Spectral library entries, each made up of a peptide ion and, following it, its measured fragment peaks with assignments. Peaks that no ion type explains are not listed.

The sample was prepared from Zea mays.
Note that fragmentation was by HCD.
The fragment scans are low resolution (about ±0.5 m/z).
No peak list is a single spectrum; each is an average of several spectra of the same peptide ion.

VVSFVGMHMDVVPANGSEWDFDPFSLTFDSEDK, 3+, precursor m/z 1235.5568
130.19	13	y1-NH3+
159.09	23	W immonium
171.18	17	a2+
199.18	18	b2+
217.20	22	b4++
245.15	16	y2-NH3+
262.18	28	y2+
373.26	15	y3-H2O+
415.28	14	b4-H2O+
478.30	37	y4+
593.29	42	y5+
643.53	17	y11++
740.40	37	y6+
741.39	14	y6+ 13C
841.50	67	y7+
842.51	34	y7+ 13C
857.44	50	b8+
858.56	27	b8+ 13C
954.51	26	y8+
955.46	13	y8+ 13C
988.57	17	b9+
1041.60	40	y9+
1042.53	23	y9+ 13C
1103.62	63	b10+
1104.63	47	b10+ 13C
1202.70	81	b11+ or y21++
1285.73	96	y11+
1301.75	100	b12+ or y23++
1400.70	26	y12+
1662.86	16	y14+
1663.75	15	y14+ 13C
ID confidence: 0.99

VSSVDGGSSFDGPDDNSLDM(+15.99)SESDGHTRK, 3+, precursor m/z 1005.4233
159.08	26	a2+
187.12	13	b2+
256.16	30	b3-H2O+
470.37	14	b5-H2O+
582.25	23	y10++
598.45	53	y5+
599.52	13	y5+ 13C
797.14	16	y14++
800.46	15	y7+
854.38	13	y15++
957.14	48	b28+++
960.56	13	y17++
989.22	100	y18++
1046.72	26	y19++
1120.25	21	y20++
1163.81	42	y21++
1264.39	58	y24++
1321.77	36	y25++
ID confidence: 0.99

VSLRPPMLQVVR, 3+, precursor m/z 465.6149
159.09	6	a2+
175.09	15	y1+
187.09	9	b2+
257.17	4	y2-NH3+
274.18	5	y2+
277.22	8	b5++
373.31	11	y3+
421.96	4	y7++
456.37	5	b4+
470.41	9	y8++
483.33	6	y4-H2O+
501.35	16	y4+
548.35	4	y9++
553.35	4	b5+
605.10	29	y10++
614.41	10	y5+
648.59	100	y11++
781.60	10	b7+
842.50	5	y7+
939.66	23	y8+
940.66	10	y8+ 13C
1022.69	3	b9+
ID confidence: 0.99

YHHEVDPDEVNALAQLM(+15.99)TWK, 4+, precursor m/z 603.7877
438.32	15	b3+
497.44	37	b8++
567.35	12	b4+
581.39	20	y4+
611.54	71	b10++
668.58	84	b11++
694.52	34	y5+
695.51	18	y5+ 13C
704.09	100	b12++
781.46	36	b6+
782.45	15	b6+ 13C
805.50	12	y6-NH3+
822.48	28	y6+
893.53	53	y7+
894.53	26	y7+ 13C
1122.51	29	b9+
1123.51	17	b9+ 13C
1221.62	10	b10+
ID confidence: 0.85
Could also be: YHHEVDPDEVNALAQLMTW(+15.99)K (0.15)